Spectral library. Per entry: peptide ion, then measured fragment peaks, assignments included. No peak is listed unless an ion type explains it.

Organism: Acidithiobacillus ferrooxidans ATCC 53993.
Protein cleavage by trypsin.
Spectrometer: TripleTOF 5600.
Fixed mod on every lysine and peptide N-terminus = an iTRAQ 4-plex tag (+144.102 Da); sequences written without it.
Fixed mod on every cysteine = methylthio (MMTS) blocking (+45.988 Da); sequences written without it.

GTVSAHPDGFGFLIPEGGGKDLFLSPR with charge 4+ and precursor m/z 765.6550
  110.074; I=23.0 imm(H)
  120.083; I=21.6 imm(F)
  175.122; I=11.8 y1
  255.146; I=10.9 y2-NH3
  270.107; I=11.5 internal PDG
  303.181; I=18.0 b2
  359.202; I=10.8 y3
  374.253; I=12.9 a3
  402.243; I=24.0 b3
  471.266; I=42.1 b4-H2O
  489.279; I=29.7 b4
  542.297; I=49.9 b5-H2O
  560.309; I=45.6 b5
  619.342; I=10.3 y5
  669.378; I=28.0 a6
  697.365; I=22.2 b6
  732.430; I=28.8 y6
  847.464; I=10.9 y7
  1170.555; I=18.3 b11
  1289.630; I=26.3 a12
  1290.717; I=15.4 y11
  1317.624; I=11.4 b12
  1498.818; I=8.9 y13-H2O
  1516.804; I=100.0 y13
Posterior probability: 99%

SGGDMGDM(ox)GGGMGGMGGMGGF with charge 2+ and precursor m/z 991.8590
  232.139; I=16.9 b1
  280.129; I=13.6 y3
  303.113; I=13.4 internal GGGM
  411.177; I=12.3 y4
  461.212; I=100.0 b4
  592.246; I=15.3 b5
  649.271; I=27.6 b6
  764.294; I=100.0 b7
  911.330; I=20.9 b8
  968.370; I=10.7 b9
  1018.402; I=15.7 b11-CH4SO
  1025.375; I=13.6 b10
  1064.377; I=17.0 b11-H2O
  1082.394; I=33.5 b11
  1327.462; I=33.7 b14
  1572.563; I=14.1 b17
Posterior probability: 90%
Lower-ranked matches: SGGDMGDMGGGMGGM(ox)GGMGGF, probability 5%

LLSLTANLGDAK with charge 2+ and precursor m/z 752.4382
  258.194; I=37.3 b1
  291.215; I=39.8 y1
  362.254; I=100.0 y2
  371.276; I=16.3 b2
  440.296; I=42.7 b3-H2O
  458.306; I=40.9 b3
  477.285; I=21.8 y3
  534.298; I=42.5 y4
  553.380; I=29.6 b4-H2O
  571.396; I=22.8 b4
  654.425; I=31.7 b5-H2O
  743.452; I=25.6 p-H2O^2
  761.431; I=30.7 y6
  815.423; I=12.0 y7-NH3
  832.458; I=37.1 y7
  857.508; I=19.7 b7
  915.490; I=16.0 y8-H2O
  933.504; I=47.5 y8
  970.597; I=8.2 b8
  1046.596; I=32.8 y9
  1133.616; I=49.0 y10
  1246.688; I=42.1 y11
Posterior probability: 99%

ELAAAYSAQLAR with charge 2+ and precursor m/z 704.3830
  136.076; I=6.3 imm(Y)
  246.158; I=40.9 y2
  274.153; I=69.5 b1
  287.137; I=9.2 internal SAQ
  342.216; I=10.1 y3-NH3
  359.243; I=15.2 y3
  387.237; I=38.3 b2
  430.274; I=11.4 a3
  458.274; I=57.5 b3
  487.293; I=9.1 y4
  529.309; I=42.8 b4
  600.343; I=42.1 b5
  628.335; I=6.4 y6-NH3
  645.370; I=34.4 y6
  763.417; I=10.0 b6
  791.390; I=7.7 y7-NH3
  808.439; I=39.4 y7
  879.462; I=75.0 y8
  950.501; I=100.0 y9
  1003.544; I=11.9 y10-H2O
  1021.536; I=89.1 y10
  1134.606; I=83.5 y11
Posterior probability: 99%

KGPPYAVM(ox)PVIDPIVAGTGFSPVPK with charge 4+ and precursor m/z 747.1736
  120.083; I=4.2 imm(F)
  183.150; I=6.0 internal PI-CO
  185.092; I=2.4 internal SP
  211.144; I=3.5 internal PI
  291.214; I=20.2 y1
  292.128; I=3.1 internal GFS
  310.212; I=5.7 internal PVI
  326.169; I=4.2 internal IDP
  370.255; I=2.8 y2-H2O
  388.267; I=100.0 y2
  416.249; I=11.6 b5^2
  425.237; I=17.8 internal PVID
  584.385; I=9.6 y4
  640.431; I=5.5 a4
  668.439; I=2.7 b4
  671.416; I=6.8 y5
  803.497; I=18.3 a5
  818.474; I=2.5 y6
  831.490; I=14.3 b5
  874.528; I=10.0 a6
  902.524; I=56.8 b6
  973.598; I=4.3 a7
  1001.588; I=49.1 b7
  1033.567; I=2.7 y9
  1084.629; I=14.6 b8-CH4SO
  1104.615; I=2.2 y10
  1148.635; I=2.7 b8
  1316.751; I=6.5 a10
  1316.757; I=4.4 y12
  1344.746; I=6.7 b10
  1457.836; I=4.1 b11
  1572.852; I=3.2 b12
Posterior probability: 99%